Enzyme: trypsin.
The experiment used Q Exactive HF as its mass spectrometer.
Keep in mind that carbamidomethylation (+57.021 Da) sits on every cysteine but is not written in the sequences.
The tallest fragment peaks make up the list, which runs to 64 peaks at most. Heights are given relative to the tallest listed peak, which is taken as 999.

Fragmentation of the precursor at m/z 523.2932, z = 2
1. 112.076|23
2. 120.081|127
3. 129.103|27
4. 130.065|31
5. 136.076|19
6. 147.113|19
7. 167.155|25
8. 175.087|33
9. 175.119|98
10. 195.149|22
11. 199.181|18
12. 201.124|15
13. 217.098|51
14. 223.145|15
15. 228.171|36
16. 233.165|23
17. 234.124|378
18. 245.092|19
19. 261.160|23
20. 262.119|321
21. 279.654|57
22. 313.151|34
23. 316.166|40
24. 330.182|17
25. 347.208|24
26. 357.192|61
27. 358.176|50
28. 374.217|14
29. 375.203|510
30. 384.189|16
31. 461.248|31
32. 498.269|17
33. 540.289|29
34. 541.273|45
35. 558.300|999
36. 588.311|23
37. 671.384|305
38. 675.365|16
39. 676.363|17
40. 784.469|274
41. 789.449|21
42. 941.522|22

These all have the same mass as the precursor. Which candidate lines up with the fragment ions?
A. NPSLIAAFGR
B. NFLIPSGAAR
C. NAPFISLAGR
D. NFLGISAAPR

B
Number of matched b and y ions: 1 for A, 9 for B, 1 for C and 5 for D.

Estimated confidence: near certain, 99%
Matched peaks: 120.081 [Imm-F], 175.119 [y1], 233.165 [int. FL-CO], 234.124 [a2], 245.092 [b2-NH3], 261.160 [int. FL], 262.119 [b2], 279.654 [y6^2+], 313.151 [int. PSGA], 347.208 [a3], 357.192 [b3-H2O], 358.176 [b3-NH3], 374.217 [y4], 375.203 [b3], 384.189 [int. PSGAA], 461.248 [y5], 540.289 [y6-H2O], 541.273 [y6-NH3], 558.300 [y6], 671.384 [y7], 784.469 [y8]